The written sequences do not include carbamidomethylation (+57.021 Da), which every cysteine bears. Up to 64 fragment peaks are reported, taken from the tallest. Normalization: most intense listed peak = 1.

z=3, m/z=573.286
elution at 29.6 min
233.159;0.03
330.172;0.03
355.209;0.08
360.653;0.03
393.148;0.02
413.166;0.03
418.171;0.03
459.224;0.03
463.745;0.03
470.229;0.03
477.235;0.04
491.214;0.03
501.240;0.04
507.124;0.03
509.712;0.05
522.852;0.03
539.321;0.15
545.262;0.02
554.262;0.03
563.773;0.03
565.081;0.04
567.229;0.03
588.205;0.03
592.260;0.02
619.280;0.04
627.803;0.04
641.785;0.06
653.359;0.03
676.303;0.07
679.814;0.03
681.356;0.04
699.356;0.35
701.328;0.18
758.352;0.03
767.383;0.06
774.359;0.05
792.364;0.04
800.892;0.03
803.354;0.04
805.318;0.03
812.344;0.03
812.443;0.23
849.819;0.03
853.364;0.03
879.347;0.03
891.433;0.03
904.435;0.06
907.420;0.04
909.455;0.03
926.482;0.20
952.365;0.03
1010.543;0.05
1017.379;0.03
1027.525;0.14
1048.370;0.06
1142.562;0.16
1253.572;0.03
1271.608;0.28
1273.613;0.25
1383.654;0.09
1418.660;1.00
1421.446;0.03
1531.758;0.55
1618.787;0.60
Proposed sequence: VSLFEDTNLCAIHAK [0.99]
Formula: C75H120N20O24S
Theoretical neutral mass: 1716.8505 Da
Matched intensity: 70%
Bonds covered: 11 of 14
Protein: Histone H3 (PDIGIT_LOCUS8079, A0A9W4UFY5)
Protein positions: 102-116
Protein's organism: Periconia digitata
Order taken from the database: A11-I12, H13-K15
Peak labels: y3 at 355.209, y8++ at 463.745, internal SLFE at 477.235, y5 at 539.321, y11-NH3++ at 627.803, y6 at 699.356, y12-NH3++ at 701.328, b7-H2O at 774.359, b7 at 792.364, y14-H2O++ at 800.892, y7 at 812.443, y8-NH3 at 909.455, y8 at 926.482, y9 at 1027.525, y10 at 1142.562, y11-H2O at 1253.572, y11 at 1271.608, y12 at 1418.660, y13 at 1531.758, y14 at 1618.787

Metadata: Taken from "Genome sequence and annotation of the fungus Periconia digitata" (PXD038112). Material from Periconia digitata was analysed. Recorded for this sample: strain: Y3 (CNCM I-4278); material: mycelium. The peptides result from digestion with trypsin. Mass spectrometer used: timsTOF Pro.